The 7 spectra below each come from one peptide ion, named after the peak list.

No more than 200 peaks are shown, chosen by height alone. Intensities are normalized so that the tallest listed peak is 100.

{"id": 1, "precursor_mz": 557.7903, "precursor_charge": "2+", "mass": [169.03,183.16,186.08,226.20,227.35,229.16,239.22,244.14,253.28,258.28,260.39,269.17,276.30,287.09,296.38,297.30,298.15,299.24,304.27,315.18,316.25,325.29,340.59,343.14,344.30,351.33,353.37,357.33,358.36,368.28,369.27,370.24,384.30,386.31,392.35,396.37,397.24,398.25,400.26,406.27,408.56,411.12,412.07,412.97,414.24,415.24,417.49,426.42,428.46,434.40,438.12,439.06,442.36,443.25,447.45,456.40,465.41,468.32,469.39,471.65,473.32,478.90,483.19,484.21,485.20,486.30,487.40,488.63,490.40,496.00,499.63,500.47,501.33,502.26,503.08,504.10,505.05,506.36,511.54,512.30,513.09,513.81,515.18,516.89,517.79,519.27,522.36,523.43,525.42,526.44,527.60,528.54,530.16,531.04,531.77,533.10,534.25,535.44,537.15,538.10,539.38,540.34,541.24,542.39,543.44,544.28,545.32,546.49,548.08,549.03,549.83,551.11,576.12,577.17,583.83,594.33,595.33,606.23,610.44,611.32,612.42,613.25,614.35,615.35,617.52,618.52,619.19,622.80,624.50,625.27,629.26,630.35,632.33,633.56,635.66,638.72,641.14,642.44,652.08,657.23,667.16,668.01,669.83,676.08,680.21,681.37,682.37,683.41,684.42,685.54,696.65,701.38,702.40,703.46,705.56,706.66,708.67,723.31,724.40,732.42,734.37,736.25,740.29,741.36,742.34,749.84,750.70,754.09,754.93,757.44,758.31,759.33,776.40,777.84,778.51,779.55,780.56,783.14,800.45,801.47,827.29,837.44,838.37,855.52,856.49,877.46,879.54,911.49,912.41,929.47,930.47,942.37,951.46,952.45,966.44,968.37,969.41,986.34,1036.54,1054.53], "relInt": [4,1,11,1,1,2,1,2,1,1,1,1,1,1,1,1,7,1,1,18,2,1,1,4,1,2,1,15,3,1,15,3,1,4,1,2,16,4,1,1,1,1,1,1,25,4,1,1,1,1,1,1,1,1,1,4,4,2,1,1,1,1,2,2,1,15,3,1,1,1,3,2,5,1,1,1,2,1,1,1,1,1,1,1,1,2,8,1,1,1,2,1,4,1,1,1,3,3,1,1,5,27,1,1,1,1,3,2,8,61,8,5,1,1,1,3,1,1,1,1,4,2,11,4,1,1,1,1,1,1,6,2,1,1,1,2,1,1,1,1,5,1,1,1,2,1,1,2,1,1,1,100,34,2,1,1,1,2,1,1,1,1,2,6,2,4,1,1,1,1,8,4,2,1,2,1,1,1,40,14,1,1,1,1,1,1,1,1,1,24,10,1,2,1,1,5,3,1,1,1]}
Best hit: ANEVSQEPLK
ID confidence: almost certain, 99%
What each peak is: {"169.03": "b2-NH3", "186.08": "b2", "298.15": "b3-NH3", "315.18": "b3", "351.33": "y6++", "357.33": "y3", "358.36": "y3 isotope", "397.24": "b4-NH3", "398.25": "b4-NH3 isotope", "414.24": "b4", "415.24": "b4 isotope", "486.30": "y4", "487.40": "y4 isotope", "501.33": "b5", "502.26": "b5 isotope", "522.36": "y9++", "549.03": "prec-H2O++", "614.35": "y5", "615.35": "y5 isotope", "629.26": "b6", "630.35": "b6 isotope", "683.41": "y6-H2O", "684.42": "y6-H2O isotope", "701.38": "y6", "702.40": "y6 isotope", "740.29": "b7-H2O", "741.36": "b7-NH3", "742.34": "b7-NH3 isotope", "758.31": "b7", "759.33": "b7 isotope", "800.45": "y7", "801.47": "y7 isotope", "929.47": "y8", "930.47": "y8 isotope", "968.37": "b9", "969.41": "b9 isotope"}

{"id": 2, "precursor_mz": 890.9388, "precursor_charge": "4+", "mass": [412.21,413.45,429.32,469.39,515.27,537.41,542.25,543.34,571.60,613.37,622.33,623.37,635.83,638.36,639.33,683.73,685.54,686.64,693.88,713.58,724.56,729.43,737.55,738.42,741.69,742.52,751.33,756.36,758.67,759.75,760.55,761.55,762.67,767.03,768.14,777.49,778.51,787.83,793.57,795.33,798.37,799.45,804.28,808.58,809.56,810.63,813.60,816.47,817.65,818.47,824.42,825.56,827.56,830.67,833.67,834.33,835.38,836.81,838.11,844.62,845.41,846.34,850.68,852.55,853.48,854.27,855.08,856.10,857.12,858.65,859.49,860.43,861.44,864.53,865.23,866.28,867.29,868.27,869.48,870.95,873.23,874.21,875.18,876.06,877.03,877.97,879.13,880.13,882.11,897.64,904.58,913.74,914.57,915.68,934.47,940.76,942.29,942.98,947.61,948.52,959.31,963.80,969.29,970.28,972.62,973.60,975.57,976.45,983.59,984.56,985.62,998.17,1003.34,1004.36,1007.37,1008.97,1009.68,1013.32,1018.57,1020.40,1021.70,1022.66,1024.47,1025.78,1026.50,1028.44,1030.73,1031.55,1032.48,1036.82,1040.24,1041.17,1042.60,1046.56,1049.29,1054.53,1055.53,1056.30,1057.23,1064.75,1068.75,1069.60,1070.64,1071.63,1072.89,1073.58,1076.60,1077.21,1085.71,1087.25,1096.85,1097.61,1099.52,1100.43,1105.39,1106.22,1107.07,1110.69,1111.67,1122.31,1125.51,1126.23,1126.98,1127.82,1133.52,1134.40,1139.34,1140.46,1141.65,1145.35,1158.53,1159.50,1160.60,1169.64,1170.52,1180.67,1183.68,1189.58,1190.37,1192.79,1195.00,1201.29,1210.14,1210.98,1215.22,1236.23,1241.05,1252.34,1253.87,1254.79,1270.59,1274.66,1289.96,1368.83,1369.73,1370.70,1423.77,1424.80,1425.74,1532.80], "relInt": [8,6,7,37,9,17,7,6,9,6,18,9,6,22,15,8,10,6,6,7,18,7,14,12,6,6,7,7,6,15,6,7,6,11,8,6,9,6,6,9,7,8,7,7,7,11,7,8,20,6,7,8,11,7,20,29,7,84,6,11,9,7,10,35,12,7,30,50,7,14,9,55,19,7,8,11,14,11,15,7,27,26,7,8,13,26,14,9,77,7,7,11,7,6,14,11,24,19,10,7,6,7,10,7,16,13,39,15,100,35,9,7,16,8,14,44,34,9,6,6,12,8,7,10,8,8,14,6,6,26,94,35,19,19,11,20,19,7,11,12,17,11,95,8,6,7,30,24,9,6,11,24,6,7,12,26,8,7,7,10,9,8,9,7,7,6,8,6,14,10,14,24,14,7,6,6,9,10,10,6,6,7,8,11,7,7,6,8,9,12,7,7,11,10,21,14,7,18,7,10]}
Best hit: TERPVNSASLSPIYDHVVLGGGQEAMDVTTTSTK
ID confidence: highly likely, 90%
What each peak is: {"537.41": "y5", "638.36": "y6", "852.55": "y8", "853.48": "y8 isotope", "860.43": "b25+++", "942.29": "b9 or b27+++", "975.57": "b28+++", "983.59": "y9 or b18++", "1008.97": "b29+++", "1040.24": "b19++", "1054.53": "y10", "1068.75": "b20++", "1125.51": "b22++ or b11-NH3", "1183.68": "y11", "1189.58": "b23++", "1289.96": "b25++"}

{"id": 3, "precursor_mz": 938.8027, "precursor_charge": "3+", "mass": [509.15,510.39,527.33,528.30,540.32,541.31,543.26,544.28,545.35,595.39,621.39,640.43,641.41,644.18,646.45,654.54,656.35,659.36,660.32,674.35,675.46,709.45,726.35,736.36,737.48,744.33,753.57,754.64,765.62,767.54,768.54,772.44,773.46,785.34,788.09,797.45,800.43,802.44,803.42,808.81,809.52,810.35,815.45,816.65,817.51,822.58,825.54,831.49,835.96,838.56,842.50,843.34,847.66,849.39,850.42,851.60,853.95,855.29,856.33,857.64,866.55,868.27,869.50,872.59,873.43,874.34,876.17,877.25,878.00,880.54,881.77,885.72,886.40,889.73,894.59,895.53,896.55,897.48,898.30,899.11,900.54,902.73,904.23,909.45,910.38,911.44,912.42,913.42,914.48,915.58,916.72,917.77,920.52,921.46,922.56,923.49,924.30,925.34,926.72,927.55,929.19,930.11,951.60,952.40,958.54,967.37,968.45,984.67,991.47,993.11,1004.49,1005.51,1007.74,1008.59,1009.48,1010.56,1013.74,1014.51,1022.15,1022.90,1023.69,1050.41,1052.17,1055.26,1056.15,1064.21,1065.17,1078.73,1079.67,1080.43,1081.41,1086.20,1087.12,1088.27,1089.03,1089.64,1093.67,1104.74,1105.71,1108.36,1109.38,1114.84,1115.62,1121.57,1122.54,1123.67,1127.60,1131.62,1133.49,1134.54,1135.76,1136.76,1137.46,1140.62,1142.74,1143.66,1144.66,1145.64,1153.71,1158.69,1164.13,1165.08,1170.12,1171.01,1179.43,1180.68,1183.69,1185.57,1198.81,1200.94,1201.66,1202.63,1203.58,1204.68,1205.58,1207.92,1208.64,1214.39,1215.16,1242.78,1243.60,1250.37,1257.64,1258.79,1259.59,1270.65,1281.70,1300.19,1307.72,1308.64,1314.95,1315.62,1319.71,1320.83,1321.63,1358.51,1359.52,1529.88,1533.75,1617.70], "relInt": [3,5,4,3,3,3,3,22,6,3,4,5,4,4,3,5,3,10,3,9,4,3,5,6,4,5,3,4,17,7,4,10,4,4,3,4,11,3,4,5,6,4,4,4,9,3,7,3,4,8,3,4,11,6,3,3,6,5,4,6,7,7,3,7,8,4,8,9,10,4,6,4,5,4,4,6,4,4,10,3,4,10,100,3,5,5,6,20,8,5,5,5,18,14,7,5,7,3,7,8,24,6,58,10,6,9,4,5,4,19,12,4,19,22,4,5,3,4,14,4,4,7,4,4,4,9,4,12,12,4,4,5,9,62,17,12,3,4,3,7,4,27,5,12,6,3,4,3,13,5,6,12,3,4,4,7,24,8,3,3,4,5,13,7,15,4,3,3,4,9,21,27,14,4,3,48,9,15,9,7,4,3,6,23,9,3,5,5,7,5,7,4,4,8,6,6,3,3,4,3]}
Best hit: GAAVDLLC(+57.02)LPRDPEWGEYIDGVGGVR
ID confidence: almost certain, 99%
What each peak is: {"544.28": "y6", "545.35": "y6 isotope", "640.43": "b7", "659.36": "y7", "660.32": "y7 isotope", "772.44": "y8", "773.46": "y8 isotope", "800.43": "b8", "838.56": "b15-H2O++", "847.66": "b15++", "876.17": "b16++", "913.42": "b9", "914.48": "b9 isotope", "951.60": "y17++", "1010.56": "b10", "1022.15": "b18++", "1078.73": "b19++", "1088.27": "y19++", "1121.57": "y11", "1122.54": "y11 isotope", "1144.66": "y20++", "1214.39": "b22++", "1258.79": "y22++", "1281.70": "b12", "1307.72": "y12", "1308.64": "y12 isotope", "1533.75": "y14"}

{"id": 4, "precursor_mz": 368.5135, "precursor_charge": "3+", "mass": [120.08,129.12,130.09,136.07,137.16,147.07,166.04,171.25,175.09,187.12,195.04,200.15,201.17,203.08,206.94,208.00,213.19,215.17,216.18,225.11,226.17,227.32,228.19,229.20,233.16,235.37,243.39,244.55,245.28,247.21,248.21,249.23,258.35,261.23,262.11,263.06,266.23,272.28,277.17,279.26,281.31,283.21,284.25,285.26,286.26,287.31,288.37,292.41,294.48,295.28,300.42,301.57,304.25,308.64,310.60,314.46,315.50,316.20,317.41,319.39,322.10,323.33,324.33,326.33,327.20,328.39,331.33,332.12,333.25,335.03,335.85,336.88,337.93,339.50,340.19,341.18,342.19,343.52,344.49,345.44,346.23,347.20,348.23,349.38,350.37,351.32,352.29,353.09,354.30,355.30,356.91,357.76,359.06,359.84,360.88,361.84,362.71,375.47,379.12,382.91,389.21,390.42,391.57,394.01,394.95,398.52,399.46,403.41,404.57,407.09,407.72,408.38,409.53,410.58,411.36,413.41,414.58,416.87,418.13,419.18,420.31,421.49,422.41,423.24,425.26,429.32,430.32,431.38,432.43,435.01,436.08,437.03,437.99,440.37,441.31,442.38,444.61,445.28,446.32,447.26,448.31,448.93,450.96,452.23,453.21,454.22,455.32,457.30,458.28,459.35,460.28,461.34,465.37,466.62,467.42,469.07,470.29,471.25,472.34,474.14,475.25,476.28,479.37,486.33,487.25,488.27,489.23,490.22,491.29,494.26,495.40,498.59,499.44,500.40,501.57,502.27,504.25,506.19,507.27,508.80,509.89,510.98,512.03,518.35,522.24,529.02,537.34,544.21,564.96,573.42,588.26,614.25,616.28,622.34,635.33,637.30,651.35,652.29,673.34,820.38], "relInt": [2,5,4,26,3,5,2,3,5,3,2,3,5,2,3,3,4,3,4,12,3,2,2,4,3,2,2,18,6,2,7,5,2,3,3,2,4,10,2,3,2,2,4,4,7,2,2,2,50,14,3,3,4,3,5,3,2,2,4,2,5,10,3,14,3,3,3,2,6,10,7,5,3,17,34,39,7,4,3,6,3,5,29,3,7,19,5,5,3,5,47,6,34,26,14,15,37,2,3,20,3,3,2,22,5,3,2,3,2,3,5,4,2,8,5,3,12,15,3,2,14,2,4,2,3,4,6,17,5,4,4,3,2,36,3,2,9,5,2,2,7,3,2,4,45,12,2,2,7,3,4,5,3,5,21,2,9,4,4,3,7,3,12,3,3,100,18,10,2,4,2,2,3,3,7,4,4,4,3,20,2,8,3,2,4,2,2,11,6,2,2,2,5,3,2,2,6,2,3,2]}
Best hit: SHDLYGFHK
ID confidence: almost certain, 99%
What each peak is: {"136.07": "imm(Y)", "225.11": "b2", "244.55": "y4++", "326.33": "y5++", "340.19": "b3", "362.71": "prec-H2O+++", "382.91": "y6++", "410.58": "b7++", "431.38": "y3", "432.43": "y3 isotope", "440.37": "y7++", "453.21": "b4", "454.22": "b4 isotope", "470.29": "b8-H2O++", "479.37": "b8++", "488.27": "y4", "489.23": "y4 isotope", "508.80": "y8++", "616.28": "b5", "673.34": "b6"}

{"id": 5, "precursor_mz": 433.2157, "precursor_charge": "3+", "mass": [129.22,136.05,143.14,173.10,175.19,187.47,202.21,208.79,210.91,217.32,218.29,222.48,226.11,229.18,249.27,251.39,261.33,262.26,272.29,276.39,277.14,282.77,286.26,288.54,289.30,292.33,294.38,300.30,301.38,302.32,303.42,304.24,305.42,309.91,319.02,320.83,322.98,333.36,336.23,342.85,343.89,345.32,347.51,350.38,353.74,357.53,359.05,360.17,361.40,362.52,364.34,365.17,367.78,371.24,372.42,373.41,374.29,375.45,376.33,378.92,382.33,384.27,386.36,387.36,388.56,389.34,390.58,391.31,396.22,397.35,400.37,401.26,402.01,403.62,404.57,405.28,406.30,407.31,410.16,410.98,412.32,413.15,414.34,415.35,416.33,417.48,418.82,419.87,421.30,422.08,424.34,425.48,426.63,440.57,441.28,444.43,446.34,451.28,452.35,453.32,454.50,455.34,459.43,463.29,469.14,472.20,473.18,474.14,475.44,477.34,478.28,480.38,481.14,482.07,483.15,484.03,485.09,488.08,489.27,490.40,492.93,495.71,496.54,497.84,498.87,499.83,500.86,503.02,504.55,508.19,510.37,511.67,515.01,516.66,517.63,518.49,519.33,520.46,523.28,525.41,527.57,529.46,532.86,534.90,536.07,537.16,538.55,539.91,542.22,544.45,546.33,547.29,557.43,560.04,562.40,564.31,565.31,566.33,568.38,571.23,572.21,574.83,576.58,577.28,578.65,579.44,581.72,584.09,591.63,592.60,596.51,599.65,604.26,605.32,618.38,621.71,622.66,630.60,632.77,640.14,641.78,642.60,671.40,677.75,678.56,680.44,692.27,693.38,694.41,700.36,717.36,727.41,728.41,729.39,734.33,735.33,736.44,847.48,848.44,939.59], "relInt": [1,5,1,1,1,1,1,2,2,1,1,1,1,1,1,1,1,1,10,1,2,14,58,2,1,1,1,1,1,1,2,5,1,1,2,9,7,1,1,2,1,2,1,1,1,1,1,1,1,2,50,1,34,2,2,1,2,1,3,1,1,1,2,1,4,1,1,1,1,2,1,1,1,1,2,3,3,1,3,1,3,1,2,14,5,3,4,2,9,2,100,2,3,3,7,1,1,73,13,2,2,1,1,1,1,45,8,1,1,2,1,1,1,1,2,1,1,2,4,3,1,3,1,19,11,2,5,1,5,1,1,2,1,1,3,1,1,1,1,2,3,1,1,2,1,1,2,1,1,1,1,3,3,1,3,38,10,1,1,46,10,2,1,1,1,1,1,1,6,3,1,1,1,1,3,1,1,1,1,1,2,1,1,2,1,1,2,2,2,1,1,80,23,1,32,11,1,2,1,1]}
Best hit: HGNYVYLFER
ID confidence: almost certain, 99%
What each peak is: {"136.05": "imm(Y)", "282.77": "y4++", "286.26": "b5++", "304.24": "y2", "364.34": "y5++", "367.78": "b6++", "415.35": "b7-H2O++", "424.34": "b7++", "451.28": "y3", "452.35": "y3 isotope", "472.20": "b4", "473.18": "b4 isotope", "497.84": "b8++", "547.29": "y4-NH3", "562.40": "b9++", "564.31": "y4", "565.31": "y4 isotope", "571.23": "b5", "572.21": "b5 isotope", "727.41": "y5", "728.41": "y5 isotope", "734.33": "b6", "735.33": "b6 isotope", "847.48": "b7", "848.44": "b7 isotope"}

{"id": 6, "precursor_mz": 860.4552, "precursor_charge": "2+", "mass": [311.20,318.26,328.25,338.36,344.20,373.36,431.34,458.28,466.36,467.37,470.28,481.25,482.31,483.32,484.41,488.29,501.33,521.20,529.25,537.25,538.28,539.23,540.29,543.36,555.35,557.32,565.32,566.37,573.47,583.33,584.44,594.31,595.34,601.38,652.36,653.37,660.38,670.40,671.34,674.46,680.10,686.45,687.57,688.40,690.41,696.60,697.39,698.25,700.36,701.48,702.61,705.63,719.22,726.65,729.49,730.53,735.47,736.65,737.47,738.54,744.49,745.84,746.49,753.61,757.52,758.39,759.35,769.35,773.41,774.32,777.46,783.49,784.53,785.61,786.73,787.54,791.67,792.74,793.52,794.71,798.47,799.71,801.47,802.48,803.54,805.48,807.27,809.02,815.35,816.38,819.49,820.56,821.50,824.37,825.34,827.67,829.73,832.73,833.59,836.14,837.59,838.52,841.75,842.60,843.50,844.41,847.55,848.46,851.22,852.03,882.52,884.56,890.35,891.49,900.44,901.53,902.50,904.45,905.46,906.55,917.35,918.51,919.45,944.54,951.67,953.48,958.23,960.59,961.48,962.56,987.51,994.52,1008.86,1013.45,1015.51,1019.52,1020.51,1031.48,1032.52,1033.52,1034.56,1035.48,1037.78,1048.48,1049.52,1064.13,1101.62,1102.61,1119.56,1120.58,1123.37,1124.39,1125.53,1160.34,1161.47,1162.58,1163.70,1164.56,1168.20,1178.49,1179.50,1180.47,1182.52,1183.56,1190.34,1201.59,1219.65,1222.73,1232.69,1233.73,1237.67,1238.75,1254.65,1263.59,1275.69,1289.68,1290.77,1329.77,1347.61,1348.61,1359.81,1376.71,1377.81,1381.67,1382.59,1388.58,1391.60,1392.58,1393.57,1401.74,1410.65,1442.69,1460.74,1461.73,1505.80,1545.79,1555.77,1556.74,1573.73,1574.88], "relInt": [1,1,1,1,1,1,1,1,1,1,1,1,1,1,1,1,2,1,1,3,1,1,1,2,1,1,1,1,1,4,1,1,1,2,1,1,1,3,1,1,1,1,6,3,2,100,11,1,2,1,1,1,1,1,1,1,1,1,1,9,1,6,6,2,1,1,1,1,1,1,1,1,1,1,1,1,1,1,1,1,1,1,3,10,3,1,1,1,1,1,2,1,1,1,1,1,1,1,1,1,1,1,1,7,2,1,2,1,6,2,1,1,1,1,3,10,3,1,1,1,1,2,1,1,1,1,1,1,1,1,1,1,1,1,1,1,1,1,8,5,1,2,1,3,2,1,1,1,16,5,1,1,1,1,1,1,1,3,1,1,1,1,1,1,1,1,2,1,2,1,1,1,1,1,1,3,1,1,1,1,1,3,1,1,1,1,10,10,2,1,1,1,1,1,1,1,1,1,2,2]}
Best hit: LTESGLSMVDWQLLK
ID confidence: almost certain, 99%
What each peak is: {"583.33": "b6-H2O", "584.44": "b6-H2O isotope", "687.57": "y5", "688.40": "b7", "753.61": "y13++", "801.47": "b8-H2O", "802.48": "y6", "803.54": "y6 isotope", "819.49": "b8", "820.56": "b8 isotope", "900.44": "b9-H2O", "901.53": "y7", "902.50": "y7 isotope", "1032.52": "y8", "1033.52": "b10", "1034.56": "b10 isotope", "1119.56": "y9", "1120.58": "y9 isotope", "1232.69": "y10", "1233.73": "y10 isotope", "1289.68": "y11", "1290.77": "y11 isotope", "1376.71": "y12", "1377.81": "y12 isotope", "1573.73": "b14", "1574.88": "b14 isotope"}

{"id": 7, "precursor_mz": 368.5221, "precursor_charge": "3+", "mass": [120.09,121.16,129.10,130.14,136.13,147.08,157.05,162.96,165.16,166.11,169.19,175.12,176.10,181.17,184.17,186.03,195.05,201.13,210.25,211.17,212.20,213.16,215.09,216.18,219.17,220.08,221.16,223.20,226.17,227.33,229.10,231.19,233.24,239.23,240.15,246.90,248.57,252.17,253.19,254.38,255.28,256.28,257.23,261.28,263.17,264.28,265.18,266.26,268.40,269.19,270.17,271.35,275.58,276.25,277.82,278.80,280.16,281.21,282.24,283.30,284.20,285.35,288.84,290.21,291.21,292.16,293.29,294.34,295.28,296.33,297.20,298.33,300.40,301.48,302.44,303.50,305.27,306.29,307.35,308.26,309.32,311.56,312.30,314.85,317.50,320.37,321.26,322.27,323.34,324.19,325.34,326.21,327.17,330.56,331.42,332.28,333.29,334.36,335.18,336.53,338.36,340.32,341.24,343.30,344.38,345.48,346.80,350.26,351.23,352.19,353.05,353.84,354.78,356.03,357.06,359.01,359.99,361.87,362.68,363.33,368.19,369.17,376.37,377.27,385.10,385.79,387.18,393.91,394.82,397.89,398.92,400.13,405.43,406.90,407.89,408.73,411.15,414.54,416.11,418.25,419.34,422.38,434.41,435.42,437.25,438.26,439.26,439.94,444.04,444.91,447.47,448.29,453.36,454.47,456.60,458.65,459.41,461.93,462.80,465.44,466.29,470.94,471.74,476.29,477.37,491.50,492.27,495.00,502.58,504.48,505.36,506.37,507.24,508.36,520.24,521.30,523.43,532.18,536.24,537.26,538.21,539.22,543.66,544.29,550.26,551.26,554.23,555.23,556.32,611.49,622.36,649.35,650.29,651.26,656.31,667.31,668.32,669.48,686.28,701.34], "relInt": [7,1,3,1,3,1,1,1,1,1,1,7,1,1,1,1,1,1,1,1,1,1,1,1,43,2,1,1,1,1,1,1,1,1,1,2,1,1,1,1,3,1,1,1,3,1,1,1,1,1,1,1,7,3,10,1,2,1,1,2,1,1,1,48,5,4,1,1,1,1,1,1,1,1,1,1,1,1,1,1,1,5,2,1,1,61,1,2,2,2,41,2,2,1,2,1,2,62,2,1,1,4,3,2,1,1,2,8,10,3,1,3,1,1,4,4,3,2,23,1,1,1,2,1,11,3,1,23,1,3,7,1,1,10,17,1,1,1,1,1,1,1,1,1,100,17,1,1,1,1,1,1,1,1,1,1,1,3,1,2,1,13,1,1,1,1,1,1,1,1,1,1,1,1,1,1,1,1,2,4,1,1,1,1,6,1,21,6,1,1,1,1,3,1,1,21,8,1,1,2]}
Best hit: YKFDLFDR
ID confidence: almost certain, 99%
What each peak is: {"120.09": "imm(F)", "175.12": "y1", "219.17": "y3++", "277.82": "b4++", "290.21": "y2", "325.34": "b5-H2O++", "334.36": "b5++", "362.68": "prec-H2O+++", "406.90": "y6++", "407.89": "b6++", "437.25": "y3", "438.26": "y3 isotope", "470.94": "y7++", "537.26": "b4-NH3", "538.21": "b4-NH3 isotope", "550.26": "y4", "551.26": "y4 isotope", "554.23": "b4", "555.23": "b4 isotope", "667.31": "b5", "668.32": "b5 isotope"}

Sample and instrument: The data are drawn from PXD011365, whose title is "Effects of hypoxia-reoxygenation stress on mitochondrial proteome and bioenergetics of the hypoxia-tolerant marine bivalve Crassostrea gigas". The biological source of the sample is Magallana gigas. Enzyme: trypsin. Low-resolution MS/MS; allow 0.5 m/z on fragment masses.